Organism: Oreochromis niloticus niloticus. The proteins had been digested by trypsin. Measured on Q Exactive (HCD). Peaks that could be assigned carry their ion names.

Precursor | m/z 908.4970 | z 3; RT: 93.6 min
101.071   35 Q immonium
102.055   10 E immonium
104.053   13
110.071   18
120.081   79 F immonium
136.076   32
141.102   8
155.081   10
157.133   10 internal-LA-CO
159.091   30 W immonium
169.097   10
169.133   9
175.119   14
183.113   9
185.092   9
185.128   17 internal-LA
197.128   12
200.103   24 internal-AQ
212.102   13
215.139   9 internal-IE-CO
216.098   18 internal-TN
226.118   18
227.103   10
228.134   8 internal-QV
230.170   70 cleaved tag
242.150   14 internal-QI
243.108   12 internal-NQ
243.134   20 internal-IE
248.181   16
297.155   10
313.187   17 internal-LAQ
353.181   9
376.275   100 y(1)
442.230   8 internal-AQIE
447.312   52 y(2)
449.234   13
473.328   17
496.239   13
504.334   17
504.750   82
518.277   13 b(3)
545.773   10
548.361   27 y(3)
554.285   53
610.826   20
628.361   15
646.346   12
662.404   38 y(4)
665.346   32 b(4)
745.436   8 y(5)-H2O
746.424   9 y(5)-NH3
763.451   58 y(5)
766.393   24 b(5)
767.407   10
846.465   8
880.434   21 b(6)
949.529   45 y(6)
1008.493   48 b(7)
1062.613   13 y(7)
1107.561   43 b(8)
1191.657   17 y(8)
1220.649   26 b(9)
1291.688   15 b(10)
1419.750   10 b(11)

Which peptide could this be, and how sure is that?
{"(+229.16)-SNSFTNQVLAQIELWTNTAK(+229.16)": "confident"}

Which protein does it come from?
adenosylhomocysteinase (AHCY, A0A669D1Q0), residues 362 to 381.

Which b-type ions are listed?
b3, b4, b5, b6, b7, b8, b9, b10 and b11.

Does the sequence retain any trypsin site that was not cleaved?
Zero.